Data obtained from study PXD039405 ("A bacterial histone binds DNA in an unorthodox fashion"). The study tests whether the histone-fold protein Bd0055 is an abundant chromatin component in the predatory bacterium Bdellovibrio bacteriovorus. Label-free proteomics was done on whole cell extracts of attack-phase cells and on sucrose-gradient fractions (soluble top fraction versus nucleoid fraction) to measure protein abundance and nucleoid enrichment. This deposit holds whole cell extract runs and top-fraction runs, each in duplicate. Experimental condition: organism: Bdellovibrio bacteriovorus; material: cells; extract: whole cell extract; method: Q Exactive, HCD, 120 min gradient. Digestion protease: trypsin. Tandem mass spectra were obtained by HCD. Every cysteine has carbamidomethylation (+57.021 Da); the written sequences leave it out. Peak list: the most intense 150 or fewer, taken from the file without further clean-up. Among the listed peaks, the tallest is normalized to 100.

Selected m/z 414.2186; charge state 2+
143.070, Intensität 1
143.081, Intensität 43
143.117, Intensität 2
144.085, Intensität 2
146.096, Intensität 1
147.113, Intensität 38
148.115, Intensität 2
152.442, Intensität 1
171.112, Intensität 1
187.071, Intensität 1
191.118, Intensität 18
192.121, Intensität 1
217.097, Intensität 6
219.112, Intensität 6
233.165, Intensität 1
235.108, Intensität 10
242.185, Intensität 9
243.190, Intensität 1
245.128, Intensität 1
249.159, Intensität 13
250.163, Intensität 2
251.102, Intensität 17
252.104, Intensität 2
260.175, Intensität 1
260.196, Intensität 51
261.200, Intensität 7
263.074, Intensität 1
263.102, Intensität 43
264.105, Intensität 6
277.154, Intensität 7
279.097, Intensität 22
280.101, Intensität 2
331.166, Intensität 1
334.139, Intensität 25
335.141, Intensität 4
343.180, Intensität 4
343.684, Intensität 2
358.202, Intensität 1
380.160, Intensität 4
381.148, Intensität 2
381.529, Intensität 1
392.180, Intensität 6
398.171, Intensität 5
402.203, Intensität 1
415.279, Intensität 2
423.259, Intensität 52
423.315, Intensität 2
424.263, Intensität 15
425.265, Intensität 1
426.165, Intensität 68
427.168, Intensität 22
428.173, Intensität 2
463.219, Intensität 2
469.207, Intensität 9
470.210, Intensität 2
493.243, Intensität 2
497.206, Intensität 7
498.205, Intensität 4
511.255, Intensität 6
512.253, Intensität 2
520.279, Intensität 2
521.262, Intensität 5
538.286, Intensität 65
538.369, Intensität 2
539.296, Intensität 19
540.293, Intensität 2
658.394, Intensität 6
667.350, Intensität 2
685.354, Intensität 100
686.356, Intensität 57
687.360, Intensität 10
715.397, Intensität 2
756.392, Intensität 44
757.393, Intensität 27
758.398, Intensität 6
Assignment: AAFDYLK (confidence 0.99)
PTMs: none | Elemental formula: C40H58N8O11 | Calculated monoisotopic mass: 826.4225 Da | Precursor error: +0.2 ppm | Matched intensity: 90% | Bond coverage: 6 of 6 | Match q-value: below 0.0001 | Protein match: Dienelactone hydrolase (B9G79_13690, A0A1Z3NAP0) | Protein's organism: Bdellovibrio bacteriovorus | Order taken from the database: none
Assignments: 147.113 is y1, 260.196 is y2, 423.259 is y3, 538.286 is y4, 685.354 is y5, 343.180 is y5^2, 756.392 is y6, 143.081 is b2, 242.185 is y2-H2O, 520.279 is y4-H2O, 521.262 is y4-NH3, 667.350 is y5-H2O, 191.118 is internal AF-CO, 219.112 is internal AF, 235.108 is internal FD-CO, 249.159 is internal YL-CO, 251.102 is internal DY-CO, 263.102 is internal FD, 277.154 is internal YL, 279.097 is internal DY, 334.139 is internal AFD, 392.180 is internal DYL, 426.165 is internal FDY, 497.206 is internal AFDY, 144.085 is b2+i, 148.115 is y1+i, 192.121 is internal AF-CO+i, 243.190 is y2-H2O+i, 250.163 is internal YL-CO+i, 252.104 is internal DY-CO+i, 261.200 is y2+i, 264.105 is internal FD+i, 280.101 is internal DY+i, 335.141 is internal AFD+i, 343.684 is y5^2+i, 424.263 is y3+i, 425.265 is y3+2i, 427.168 is internal FDY+i, 428.173 is internal FDY+2i, 498.205 is internal AFDY+i, 686.356 is y5+i, 687.360 is y5+2i, 757.393 is y6+i, 758.398 is y6+2i